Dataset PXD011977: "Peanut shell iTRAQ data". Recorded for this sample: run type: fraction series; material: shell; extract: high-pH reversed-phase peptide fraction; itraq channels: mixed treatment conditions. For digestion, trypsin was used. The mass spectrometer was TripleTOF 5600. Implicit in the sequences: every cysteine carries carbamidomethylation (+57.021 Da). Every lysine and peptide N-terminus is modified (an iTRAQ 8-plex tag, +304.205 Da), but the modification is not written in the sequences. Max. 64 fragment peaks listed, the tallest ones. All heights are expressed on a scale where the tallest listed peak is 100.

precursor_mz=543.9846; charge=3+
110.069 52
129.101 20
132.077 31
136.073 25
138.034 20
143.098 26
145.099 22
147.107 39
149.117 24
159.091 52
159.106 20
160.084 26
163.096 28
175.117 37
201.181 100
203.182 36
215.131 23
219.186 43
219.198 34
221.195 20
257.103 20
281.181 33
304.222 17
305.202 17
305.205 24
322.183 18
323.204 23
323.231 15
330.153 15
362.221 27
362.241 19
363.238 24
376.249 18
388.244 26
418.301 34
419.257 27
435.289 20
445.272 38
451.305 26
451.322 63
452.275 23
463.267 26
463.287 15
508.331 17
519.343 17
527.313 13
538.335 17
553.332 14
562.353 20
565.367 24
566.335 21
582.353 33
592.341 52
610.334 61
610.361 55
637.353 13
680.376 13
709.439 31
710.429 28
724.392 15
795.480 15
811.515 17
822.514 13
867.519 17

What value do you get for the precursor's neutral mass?
M = (m/z − 1.00728) × 3 = 1628.932 Da.

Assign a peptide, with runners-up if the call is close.
- GTFVLQDNK	99%

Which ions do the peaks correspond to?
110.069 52 ?
129.101 20 ?
132.077 31 ?
136.073 25 ?
138.034 20 ?
143.098 26 ?
145.099 22 ?
147.107 39 ?
149.117 24 ?
159.091 52 ?
159.106 20 ?
160.084 26 ?
163.096 28 ?
175.117 37 ?
201.181 100 ?
203.182 36 ?
215.131 23 ?
219.186 43 ?
219.198 34 ?
221.195 20 ?
257.103 20 ?
281.181 33 ?
304.222 17 ?
305.202 17 ?
305.205 24 ?
322.183 18 ?
323.204 23 ?
323.231 15 ?
330.153 15 ?
362.221 27 ?
362.241 19 b1
363.238 24 ?
376.249 18 ?
388.244 26 ?
418.301 34 ?
419.257 27 ?
435.289 20 a2
445.272 38 b2-H2O
451.305 26 ?
451.322 63 y1
452.275 23 y5-H2O^2
463.267 26 ?
463.287 15 b2
508.331 17 ?
519.343 17 ?
527.313 13 ?
538.335 17 ?
553.332 14 ?
562.353 20 ?
565.367 24 y2
566.335 21 ?
582.353 33 a3
592.341 52 b3-H2O
610.334 61 ?
610.361 55 b3
637.353 13 ?
680.376 13 ?
709.439 31 b4
710.429 28 ?
724.392 15 ?
795.480 15 ?
811.515 17 ?
822.514 13 b5
867.519 17 ?